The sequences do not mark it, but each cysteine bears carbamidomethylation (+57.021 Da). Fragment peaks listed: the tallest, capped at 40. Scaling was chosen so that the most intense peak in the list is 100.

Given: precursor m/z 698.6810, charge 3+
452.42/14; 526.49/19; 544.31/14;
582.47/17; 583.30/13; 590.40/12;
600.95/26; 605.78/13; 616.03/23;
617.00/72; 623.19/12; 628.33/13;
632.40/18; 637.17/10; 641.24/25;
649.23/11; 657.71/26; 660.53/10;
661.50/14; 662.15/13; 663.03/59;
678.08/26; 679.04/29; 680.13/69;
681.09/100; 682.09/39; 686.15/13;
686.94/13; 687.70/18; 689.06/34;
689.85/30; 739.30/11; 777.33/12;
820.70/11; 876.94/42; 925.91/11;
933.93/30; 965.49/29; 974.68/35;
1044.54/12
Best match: DLILSVMSAMGEEQICAVK
Confidence: fairly high, 90%
Other candidates: nothing close
PTMs: only the fixed ones | Elemental formula: C88H152N22O30S3 | Theoretical neutral mass: 2093.0207 Da | Precursor mass error: +0.2 ppm | Explained intensity: 31% | Bonds covered: 9 of 18 | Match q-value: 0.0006 | Order not shown by the fragments: D1-L2, S8-E13, I15-V18
Ion assignments: 590.40 is y5, 662.15 is y12++, 777.33 is y14++, 820.70 is y15++, 876.94 is y16++, 933.93 is y17++, 641.24 is b6, 689.06 is b13++, 974.68 is b18++, 680.13 is b13-H2O++, 965.49 is b18-H2O++

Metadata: Digest: trypsin. For these spectra the fragmentation method was CID. Fragments were measured at unit resolution, so match them within 0.5 m/z.